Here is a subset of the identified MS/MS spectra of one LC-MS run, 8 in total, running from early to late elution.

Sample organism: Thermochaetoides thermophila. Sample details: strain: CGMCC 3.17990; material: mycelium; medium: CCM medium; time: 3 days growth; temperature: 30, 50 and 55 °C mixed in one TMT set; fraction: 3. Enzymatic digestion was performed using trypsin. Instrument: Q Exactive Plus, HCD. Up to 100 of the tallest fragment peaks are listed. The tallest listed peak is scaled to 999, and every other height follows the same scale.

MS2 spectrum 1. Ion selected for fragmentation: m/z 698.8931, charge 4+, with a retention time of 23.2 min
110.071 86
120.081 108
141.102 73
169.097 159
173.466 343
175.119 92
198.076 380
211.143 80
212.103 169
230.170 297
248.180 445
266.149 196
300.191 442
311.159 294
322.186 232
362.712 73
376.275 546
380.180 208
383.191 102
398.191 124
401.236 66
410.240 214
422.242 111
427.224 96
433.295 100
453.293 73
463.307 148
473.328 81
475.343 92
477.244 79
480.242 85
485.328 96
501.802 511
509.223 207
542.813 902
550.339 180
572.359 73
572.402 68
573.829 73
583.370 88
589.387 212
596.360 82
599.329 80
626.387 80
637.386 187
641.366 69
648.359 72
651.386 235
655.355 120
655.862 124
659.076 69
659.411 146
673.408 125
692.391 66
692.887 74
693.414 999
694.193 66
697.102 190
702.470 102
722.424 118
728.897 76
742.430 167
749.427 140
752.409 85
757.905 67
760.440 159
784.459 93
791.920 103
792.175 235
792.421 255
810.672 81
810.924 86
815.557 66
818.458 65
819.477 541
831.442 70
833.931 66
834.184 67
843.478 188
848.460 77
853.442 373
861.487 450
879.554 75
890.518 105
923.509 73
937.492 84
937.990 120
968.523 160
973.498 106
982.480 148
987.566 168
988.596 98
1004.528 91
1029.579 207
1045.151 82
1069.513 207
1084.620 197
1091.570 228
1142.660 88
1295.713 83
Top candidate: [TMT6plex]-LAASTSTPALQNLPNPPAPATSSK[TMT6plex] [0.99]
Precursor mass error: -1.9 ppm
Peak annotations:
ion	m/z
whole tag	230.170
internal PPA	266.149
y(1)	376.275
y(6)-18^2	401.236
y(6)^2	410.240
internal LPNP	422.242
y(2)	463.307
internal PNPPA	477.244
b(3)	485.328
y(9)^2	542.813
y(3)	550.339
b(4)	572.359
y(11)^2	648.359
y(4)	651.386
b(5)	673.408
y(5)	722.424
b(6)-18	742.430
b(6)	760.440
y(6)	819.477
b(7)-18	843.478
b(7)	861.487
y(7)	890.518
y(8)	987.566
b(9)	1029.579
y(9)	1084.620
b(10)	1142.660
y(11)	1295.713

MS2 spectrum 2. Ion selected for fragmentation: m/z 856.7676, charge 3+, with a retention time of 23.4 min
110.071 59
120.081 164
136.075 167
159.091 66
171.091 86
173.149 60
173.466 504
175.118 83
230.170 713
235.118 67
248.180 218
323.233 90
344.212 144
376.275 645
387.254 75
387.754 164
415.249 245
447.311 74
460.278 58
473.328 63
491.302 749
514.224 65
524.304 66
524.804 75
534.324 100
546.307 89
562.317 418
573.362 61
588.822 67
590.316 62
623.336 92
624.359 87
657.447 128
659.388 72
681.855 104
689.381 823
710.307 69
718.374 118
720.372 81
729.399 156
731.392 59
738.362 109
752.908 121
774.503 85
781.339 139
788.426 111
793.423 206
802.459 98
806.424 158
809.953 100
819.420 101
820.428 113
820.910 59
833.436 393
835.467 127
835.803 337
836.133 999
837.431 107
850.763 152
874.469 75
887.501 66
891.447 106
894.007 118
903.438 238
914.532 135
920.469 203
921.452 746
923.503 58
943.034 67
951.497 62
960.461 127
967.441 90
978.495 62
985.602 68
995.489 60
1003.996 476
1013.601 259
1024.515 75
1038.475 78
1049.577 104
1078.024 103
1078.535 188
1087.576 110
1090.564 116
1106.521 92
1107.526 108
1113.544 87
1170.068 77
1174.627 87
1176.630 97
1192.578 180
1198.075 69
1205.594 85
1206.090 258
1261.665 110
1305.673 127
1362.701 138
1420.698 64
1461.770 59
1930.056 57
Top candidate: [TMT6plex]-NAFPEDGFVGEESADELRK[TMT6plex] [0.99]
Precursor mass error: -3.9 ppm
Peak annotations:
ion	m/z
imm(F)	120.081
whole tag	230.170
y(3)^2	323.233
b(1)	344.212
y(1)	376.275
a(2)	387.254
y(4)^2	387.754
b(2)	415.249
y(7)^2	524.304
y(7)^2 13C	524.804
a(3)	534.324
b(3)	562.317
y(8)^2	588.822
y(10)^2	681.855
y(11)^2	731.392
y(4)	774.503
y(13)^2	833.436
prec-18^3	850.763
b(6)	903.438
b(7)	960.461
y(16)-17^2	995.489
y(16)^2	1003.996
b(8)	1107.526
y(8)	1176.630
y(9)	1305.673
y(10)	1362.701
y(11)	1461.770
Probably co-isolated: [TMT6plex]-MVLVGAGGVPHEQLVEM[Oxidation]AEK[TMT6plex] (3+, m/z 856.80): b(2) 460.278, b(3) 573.362, b(8) 914.532, y(6) 951.497, b(9) 1013.601

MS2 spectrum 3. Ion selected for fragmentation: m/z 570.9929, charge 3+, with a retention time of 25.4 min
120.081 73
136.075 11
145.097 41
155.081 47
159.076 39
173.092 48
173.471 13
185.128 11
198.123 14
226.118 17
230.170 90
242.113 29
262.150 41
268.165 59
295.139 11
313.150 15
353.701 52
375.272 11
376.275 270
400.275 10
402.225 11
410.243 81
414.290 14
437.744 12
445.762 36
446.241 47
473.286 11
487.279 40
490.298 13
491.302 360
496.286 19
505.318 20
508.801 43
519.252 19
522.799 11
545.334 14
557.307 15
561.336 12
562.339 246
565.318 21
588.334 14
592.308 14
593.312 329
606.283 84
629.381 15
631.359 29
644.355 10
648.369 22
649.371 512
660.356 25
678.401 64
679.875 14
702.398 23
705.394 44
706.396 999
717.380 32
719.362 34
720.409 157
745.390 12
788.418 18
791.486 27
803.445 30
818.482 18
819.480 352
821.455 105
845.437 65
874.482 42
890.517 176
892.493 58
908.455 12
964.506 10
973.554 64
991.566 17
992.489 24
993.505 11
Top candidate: [TMT6plex]-SEFLIATASADK[TMT6plex] [0.99]
Precursor mass error: -2.1 ppm
Peak annotations:
ion	m/z
imm(F)	120.081
internal AT-28	145.097
internal AT-18	155.081
internal AS	159.076
internal AT	173.092
internal IA	185.128
whole tag	230.170
y(1)	376.275
y(6)-18^2	402.225
y(7)-18^2	437.744
b(2)	446.241
y(2)	491.302
y(3)	562.339
prec-17^3	565.318
b(3)	593.312
y(4)-18	631.359
y(4)	649.371
a(4)	678.401
y(5)-18	702.398
b(4)	706.396
y(5)	720.409
a(5)	791.486
y(6)-18	803.445
b(5)	819.480
y(6)	821.455
y(7)-18	874.482
b(6)	890.517
y(7)	892.493
b(7)-18	973.554
b(7)	991.566

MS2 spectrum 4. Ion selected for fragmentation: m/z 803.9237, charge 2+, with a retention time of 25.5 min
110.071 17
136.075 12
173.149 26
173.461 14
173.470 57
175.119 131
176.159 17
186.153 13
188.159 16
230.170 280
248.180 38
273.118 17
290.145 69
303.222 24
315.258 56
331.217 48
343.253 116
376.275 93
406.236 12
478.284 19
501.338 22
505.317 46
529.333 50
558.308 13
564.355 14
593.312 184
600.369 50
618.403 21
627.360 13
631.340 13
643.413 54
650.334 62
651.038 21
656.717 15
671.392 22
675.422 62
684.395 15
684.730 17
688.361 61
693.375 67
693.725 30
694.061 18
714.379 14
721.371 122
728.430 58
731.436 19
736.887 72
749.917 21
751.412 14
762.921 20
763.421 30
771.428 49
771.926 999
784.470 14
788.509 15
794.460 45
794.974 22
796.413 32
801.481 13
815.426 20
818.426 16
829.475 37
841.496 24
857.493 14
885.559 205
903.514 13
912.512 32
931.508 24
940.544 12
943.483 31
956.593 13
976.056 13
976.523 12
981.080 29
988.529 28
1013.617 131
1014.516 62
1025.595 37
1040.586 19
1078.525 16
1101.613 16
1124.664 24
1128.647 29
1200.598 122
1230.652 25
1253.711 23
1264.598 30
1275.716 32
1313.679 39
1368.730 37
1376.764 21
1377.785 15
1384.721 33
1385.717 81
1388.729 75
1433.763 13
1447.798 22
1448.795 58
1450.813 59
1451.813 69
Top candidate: [TMT6plex]-LWAQTM[Oxidation]LVEDR [0.90]
Precursor mass error: -3.7 ppm
Peak annotations:
ion	m/z
y(1)	175.119
whole tag	230.170
y(2)-17	273.118
y(2)	290.145
a(1)	315.258
b(1)	343.253
a(2)	501.338
b(2)	529.333
b(3)	600.369
y(5)	631.340
y(6)-64	714.379
b(4)	728.430
prec-64^2	771.926
a(5)	801.481
y(7)-64	815.426
b(5)	829.475
b(6)-64	912.512
y(8)-64	943.483
y(9)-64	1014.516
b(7)-64	1025.595
y(9)	1078.525
b(8)-64	1124.664
y(10)-64	1200.598
b(9)-64	1253.711
y(10)	1264.598
b(10)-64	1368.730
Probably co-isolated: [TMT6plex]-TFDGAPLGLEK[TMT6plex] (2+, m/z 803.47): y(1) 376.275, b(2) 478.284, y(2) 505.317, b(3) 593.312, y(3) 618.403, b(4) 650.334, y(4) 675.422, b(5) 721.371, y(5) 788.509, b(6) 818.426, y(6) 885.559, b(7) 931.508, y(7) 956.593, b(8) 988.529, y(8) 1013.617, b(9) 1101.613, y(9) 1128.647, b(10) 1230.652, y(10) 1275.716

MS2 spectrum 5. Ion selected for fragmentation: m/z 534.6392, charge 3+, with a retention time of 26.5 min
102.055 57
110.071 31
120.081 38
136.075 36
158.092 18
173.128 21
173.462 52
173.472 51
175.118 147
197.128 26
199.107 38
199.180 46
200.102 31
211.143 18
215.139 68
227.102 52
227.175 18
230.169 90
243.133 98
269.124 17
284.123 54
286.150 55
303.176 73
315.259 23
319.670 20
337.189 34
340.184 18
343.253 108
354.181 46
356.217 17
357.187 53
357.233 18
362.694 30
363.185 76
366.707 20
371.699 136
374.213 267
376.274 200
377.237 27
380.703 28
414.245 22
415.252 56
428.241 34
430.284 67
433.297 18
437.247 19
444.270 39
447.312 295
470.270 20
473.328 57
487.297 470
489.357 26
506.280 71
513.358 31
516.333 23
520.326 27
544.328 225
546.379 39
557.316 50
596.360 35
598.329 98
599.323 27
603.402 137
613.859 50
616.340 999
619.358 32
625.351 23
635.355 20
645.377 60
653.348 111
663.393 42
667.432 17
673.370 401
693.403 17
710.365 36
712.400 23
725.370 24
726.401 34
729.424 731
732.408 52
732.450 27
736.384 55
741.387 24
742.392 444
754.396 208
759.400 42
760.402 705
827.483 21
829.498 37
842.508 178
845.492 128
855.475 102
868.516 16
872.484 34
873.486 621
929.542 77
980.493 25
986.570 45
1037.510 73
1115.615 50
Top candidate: [TMT6plex]-ISNESLIELAQR [0.99]
Precursor mass error: -1.8 ppm
Peak annotations:
ion	m/z
imm(E)	102.055
y(1)-17	158.092
y(1)	175.118
internal LI-28	199.180
internal AQ	200.102
internal IE-28	215.139
internal LI	227.175
whole tag	230.169
internal IE	243.133
y(2)-17	286.150
y(2)	303.176
a(1)	315.259
b(1)	343.253
internal LIE	356.217
y(3)-17	357.187
y(3)	374.213
b(2)	430.284
y(4)-17	470.270
y(4)	487.297
a(3)	516.333
b(3)	544.328
y(5)-18	598.329
y(5)	616.340
a(4)	645.377
b(4)	673.370
y(6)-17	712.400
y(6)	729.424
a(5)	732.408
b(5)-18	742.392
b(5)	760.402
y(7)	842.508
a(6)	845.492
b(6)-18	855.475
b(6)	873.486
y(8)	929.542
b(7)	986.570
b(8)	1115.615

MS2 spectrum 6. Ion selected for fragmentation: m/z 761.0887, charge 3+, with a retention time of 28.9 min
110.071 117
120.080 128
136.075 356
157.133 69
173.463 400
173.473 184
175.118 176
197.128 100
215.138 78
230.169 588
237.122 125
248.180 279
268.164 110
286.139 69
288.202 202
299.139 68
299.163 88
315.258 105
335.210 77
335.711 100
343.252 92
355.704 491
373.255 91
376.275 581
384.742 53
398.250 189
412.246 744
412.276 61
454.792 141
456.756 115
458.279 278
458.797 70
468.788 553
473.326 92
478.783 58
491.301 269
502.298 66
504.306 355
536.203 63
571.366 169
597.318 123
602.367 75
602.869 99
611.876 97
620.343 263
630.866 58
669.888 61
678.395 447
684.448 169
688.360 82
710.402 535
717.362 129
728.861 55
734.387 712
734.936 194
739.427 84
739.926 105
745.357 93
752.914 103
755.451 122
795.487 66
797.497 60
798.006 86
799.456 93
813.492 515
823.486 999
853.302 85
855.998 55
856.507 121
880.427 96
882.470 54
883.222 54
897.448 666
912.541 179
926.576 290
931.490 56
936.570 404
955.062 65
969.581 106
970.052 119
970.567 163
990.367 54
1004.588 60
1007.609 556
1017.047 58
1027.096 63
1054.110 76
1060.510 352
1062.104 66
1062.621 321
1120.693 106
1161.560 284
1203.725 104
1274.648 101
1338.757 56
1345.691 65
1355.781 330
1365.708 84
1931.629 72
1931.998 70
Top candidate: [TMT6plex]-HTELLIAITYYNEDK[TMT6plex] [0.99]
Precursor mass error: +1.5 ppm
Peak annotations:
ion	m/z
imm(H)	110.071
imm(Y)	136.075
internal IT-18	197.128
internal IT	215.138
whole tag	230.169
b(3)^2	299.163
b(4)^2	355.704
y(1)	376.275
b(5)^2	412.246
b(6)^2	468.788
y(2)	491.301
b(7)^2	504.306
b(3)	597.318
b(9)-18^2	602.367
b(9)-18^2 13C	602.869
y(3)	620.343
b(4)	710.402
y(4)-17	717.362
y(4)	734.387
a(5)	795.487
b(5)	823.486
y(5)-17	880.427
y(5)	897.448
b(6)	936.570
b(7)	1007.609
y(6)	1060.510
b(8)	1120.693
y(7)	1161.560
b(9)-18	1203.725
y(8)	1274.648
y(9)	1345.691

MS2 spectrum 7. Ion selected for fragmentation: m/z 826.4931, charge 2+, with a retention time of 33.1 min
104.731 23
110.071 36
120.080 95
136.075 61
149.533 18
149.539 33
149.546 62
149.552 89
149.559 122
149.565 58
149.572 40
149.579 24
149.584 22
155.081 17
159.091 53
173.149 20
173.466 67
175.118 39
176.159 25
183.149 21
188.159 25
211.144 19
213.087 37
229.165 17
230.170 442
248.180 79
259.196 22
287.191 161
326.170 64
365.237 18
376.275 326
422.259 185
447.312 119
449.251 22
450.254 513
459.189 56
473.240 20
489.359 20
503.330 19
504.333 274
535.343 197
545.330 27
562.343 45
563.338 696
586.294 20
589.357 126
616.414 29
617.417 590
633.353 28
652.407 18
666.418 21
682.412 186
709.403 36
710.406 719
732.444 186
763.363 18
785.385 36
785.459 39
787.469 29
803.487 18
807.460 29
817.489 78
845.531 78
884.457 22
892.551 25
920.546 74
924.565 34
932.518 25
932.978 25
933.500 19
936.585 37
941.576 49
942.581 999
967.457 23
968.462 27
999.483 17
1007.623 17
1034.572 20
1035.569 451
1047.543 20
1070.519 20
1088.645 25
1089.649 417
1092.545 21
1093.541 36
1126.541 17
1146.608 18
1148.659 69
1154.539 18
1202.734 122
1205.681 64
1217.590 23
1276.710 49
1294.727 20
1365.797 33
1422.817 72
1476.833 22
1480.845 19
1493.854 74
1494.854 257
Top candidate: [TMT6plex]-GYIFPLDLGAK[TMT6plex] [0.99]
Precursor mass error: -2.1 ppm
Peak annotations:
ion	m/z
imm(F)	120.080
imm(Y)	136.075
internal PL-28	183.149
internal PL	211.144
whole tag	230.170
a(1)	259.196
b(1)	287.191
internal PLD	326.170
y(1)	376.275
a(2)	422.259
y(2)	447.312
b(2)	450.254
internal FPLD	473.240
y(3)	504.333
a(3)	535.343
y(8)^2	545.330
b(3)	563.338
y(4)	617.417
a(4)	682.412
b(4)	710.406
y(5)	732.444
b(5)	807.460
prec-18^2	817.489
y(6)	845.531
a(6)	892.551
b(6)	920.546
y(7)-18	924.565
y(7)	942.581
b(7)	1035.569
y(8)	1089.649
b(8)	1148.659
y(9)	1202.734
b(9)	1205.681
b(10)	1276.710
y(10)	1365.797

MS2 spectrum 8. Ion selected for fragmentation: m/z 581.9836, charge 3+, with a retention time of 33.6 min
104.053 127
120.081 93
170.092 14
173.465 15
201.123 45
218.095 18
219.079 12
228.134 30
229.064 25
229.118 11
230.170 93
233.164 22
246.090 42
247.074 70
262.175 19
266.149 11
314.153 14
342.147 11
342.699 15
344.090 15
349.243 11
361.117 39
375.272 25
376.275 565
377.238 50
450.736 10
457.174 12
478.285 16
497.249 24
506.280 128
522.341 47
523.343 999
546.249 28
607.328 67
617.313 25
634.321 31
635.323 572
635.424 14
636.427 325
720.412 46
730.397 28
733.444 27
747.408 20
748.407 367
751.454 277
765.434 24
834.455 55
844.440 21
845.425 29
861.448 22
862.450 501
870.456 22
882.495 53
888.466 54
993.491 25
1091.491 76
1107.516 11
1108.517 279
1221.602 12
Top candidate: [TMT6plex]-FEELNMDLFK[TMT6plex] [0.99]
Precursor mass error: -1.7 ppm
Peak annotations:
ion	m/z
imm(M)	104.053
imm(F)	120.081
internal DL-28	201.123
internal NM-28	218.095
internal MD-28	219.079
internal LN	228.134
internal DL	229.118
whole tag	230.170
internal NM	246.090
internal MD	247.074
y(2)^2	262.175
a(1)	349.243
internal NMD	361.117
y(1)	376.275
b(1)	377.238
a(2)	478.285
b(2)	506.280
y(2)	523.343
a(3)	607.328
b(3)-18	617.313
b(3)	635.323
y(3)	636.427
a(4)	720.412
b(4)-18	730.397
y(4)-18	733.444
b(4)	748.407
y(4)	751.454
a(5)	834.455
b(5)-18	844.440
b(5)-17	845.425
b(5)	862.450
y(5)	882.495
b(6)	993.491
b(7)-17	1091.491
b(7)	1108.517
b(8)	1221.602